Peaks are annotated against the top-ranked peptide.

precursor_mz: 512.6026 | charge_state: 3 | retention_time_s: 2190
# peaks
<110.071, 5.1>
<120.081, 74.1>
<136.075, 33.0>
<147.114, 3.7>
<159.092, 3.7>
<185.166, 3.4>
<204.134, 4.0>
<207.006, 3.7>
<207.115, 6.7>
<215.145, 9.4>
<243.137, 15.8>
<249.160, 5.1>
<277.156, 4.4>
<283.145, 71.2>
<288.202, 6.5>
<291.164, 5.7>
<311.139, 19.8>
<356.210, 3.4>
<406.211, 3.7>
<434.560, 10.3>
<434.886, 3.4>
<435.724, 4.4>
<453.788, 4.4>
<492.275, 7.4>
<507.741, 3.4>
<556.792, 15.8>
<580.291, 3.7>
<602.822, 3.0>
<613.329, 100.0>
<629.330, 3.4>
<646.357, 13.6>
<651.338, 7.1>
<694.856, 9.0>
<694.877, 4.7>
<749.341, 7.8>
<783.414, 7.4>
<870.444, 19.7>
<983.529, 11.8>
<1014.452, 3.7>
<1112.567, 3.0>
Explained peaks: 147.114: y1 +K, 204.134: y2 +G, 291.164: y3 +S, 646.357: y6 +NQL, 783.414: y7 +H, 870.444: y8 +S, 435.724: y8++, 983.529: y9 +L, 492.275: y9++, 1112.567: y10 +E, 556.792: y10++, 613.329: y11++ +L, 694.856: y12++ +Y, 311.139: b2 +FY, 629.330: y6-NH3, 406.211: b3-H2O, 283.145: a2, 249.160: internal YL-CO, 277.156: internal YL, 110.071: H immonium, 120.081: F immonium, 136.075: Y immonium
Rank 1: FYLELSHNQLSGK, probability 99%
Theoretical neutral mass: 1534.7780 Da | Precursor mass error: +5.2 ppm | Explained intensity: 80% | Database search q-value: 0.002 | Precursor neutral mass: 1534.786 Da

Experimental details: Taxon: Cannabis sativa. Recorded for this sample: material: hypocotyl; treatment: control. Enzymatic digestion was performed using trypsin. Note that the data were acquired on TripleTOF 6600 with CID fragmentation.